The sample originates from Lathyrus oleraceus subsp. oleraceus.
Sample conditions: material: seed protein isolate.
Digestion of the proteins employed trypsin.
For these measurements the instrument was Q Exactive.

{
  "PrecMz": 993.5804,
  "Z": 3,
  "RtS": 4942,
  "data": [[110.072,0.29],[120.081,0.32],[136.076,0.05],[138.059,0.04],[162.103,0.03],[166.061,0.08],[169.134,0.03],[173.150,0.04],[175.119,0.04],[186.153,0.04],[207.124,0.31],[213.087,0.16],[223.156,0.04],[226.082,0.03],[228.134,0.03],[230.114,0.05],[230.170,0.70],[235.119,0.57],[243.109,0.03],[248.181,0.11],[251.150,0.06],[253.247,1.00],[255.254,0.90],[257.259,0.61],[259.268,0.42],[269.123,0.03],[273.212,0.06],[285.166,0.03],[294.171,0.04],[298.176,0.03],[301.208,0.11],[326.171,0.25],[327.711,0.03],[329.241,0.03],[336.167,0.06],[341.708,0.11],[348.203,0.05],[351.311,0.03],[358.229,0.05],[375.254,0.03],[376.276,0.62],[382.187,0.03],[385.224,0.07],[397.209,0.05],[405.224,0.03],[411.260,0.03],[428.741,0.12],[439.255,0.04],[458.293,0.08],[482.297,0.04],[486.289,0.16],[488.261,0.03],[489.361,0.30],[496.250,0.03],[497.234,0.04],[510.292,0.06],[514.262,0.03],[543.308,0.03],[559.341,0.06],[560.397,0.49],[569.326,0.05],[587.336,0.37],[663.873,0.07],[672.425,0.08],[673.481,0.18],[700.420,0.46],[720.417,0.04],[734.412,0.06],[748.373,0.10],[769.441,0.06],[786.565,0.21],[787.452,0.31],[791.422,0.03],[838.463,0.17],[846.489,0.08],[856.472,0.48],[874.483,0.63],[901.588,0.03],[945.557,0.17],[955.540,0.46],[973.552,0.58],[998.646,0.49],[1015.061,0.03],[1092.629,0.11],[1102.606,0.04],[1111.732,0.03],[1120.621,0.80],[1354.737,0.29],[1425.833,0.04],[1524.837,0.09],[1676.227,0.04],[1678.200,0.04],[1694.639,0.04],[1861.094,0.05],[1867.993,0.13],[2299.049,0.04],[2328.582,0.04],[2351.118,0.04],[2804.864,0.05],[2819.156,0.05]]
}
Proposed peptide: [TMT6plex]-AGQTISSVFPHLGTQNLPDLIAIK[TMT6plex]
How sure: 0.99
Mods: a TMT 6/10/11-plex tag on the N-terminus and a TMT 6/10/11-plex tag on K24
Chemical formula: C130[13C]8H226N32[15N]2O38
Monoisotopic mass: 2977.7006 Da
Protein: Probable N-acetyl-gamma-glutamyl-phosphate reductase, chloroplastic (KIW84_063014, A0A9D5A921)
Organism: Pisum sativum
Precursor neutral mass: 2977.719 Da
Assigned peaks: immonium H at 110.072, immonium F at 120.081, internal PH-CO at 207.124, internal PD at 213.087, internal HL-CO at 223.156, internal NL at 228.134, internal QT at 230.114, tag ion at 230.170, internal PH at 235.119, internal QN at 243.109, internal HL at 251.150, a1 at 273.212, b1 at 301.208, internal LPD at 326.171, internal PHL at 348.203, b2 at 358.229, y1 at 376.276, internal FPH at 382.187, internal PHLG at 405.224, internal LPDL at 439.255, a3 at 458.293, b3 at 486.289, y2 at 489.361, internal PDLIA at 510.292, a4 at 559.341, y3 at 560.397, b4-H2O at 569.326, b4 at 587.336, a5 at 672.425, y4 at 673.481, b5 at 700.420, b12++ at 734.412, b6-H2O at 769.441, y5 at 786.565, b6 at 787.452, a7 at 846.489, b7-H2O at 856.472, b7 at 874.483, y6 at 901.588, a8 at 945.557, b8-H2O at 955.540, b8 at 973.552, y7 at 998.646, a9 at 1092.629, b9-H2O at 1102.606, y8 at 1111.732, b9 at 1120.621, b11 at 1354.737, b13 at 1524.837, b16 at 1867.993